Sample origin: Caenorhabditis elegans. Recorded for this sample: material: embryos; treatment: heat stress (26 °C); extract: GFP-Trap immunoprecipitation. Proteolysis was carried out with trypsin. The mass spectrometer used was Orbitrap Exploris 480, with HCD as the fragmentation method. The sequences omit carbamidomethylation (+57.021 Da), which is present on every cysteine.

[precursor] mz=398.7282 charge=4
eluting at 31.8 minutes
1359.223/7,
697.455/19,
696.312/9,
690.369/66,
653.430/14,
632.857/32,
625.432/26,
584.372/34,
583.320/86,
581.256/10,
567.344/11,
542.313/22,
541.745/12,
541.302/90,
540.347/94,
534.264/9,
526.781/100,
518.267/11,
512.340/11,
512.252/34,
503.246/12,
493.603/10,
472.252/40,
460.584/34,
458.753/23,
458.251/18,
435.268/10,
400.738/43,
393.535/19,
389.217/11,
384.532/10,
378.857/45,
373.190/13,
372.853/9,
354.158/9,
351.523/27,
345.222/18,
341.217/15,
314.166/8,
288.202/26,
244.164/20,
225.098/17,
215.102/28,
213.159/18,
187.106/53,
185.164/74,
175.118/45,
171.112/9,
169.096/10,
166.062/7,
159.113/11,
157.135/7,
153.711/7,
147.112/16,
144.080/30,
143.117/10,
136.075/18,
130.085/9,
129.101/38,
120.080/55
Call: LVDVIHDNREIIR (99%)
Modifications: none; Intensity explained: 43%; Backbone bonds with an ion: 9 of 12; Source protein: Uso1_p115_head domain-containing protein (uso-1, G5EGG0); Precursor neutral mass: 1590.884 Da; Order not shown by the fragments: N8-I11
Annotated peaks:
175.118,y(1)
288.202,y(2)
400.738,y(6)^2
458.251,y(7)^2
526.781,y(8)^2
351.523,y(8)^3
583.320,y(9)^2
389.217,y(9)^3
632.857,y(10)^2
690.369,y(11)^2
460.584,y(11)^3
493.603,y(12)^3
213.159,b(2)
518.267,y(8)-NH3^2
185.164,a(2)
187.106,int VD-CO
215.102,int VD